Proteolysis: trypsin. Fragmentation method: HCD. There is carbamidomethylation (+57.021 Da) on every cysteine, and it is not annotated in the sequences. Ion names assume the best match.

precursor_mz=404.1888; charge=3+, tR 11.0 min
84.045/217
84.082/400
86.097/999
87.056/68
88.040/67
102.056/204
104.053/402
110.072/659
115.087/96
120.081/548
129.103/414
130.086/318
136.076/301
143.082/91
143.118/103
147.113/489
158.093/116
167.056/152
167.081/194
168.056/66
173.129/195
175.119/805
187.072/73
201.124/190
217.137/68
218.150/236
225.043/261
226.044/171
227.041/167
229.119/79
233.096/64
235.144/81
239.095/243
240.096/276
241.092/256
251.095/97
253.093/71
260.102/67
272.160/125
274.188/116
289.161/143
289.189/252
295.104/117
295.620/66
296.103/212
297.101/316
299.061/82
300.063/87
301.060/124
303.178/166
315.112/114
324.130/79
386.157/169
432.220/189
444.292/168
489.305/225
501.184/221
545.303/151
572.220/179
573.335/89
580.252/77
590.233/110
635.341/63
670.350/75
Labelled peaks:
imm Q-NH3: 84.045
imm N: 87.056
imm M: 104.053
imm F: 120.081
y1-NH3: 158.093
y1: 175.119
b2-NH3: 240.096
b5: 590.233
Top candidate: QQMMAGAFNGR, probability 60%
Measured neutral mass: 1209.545 Da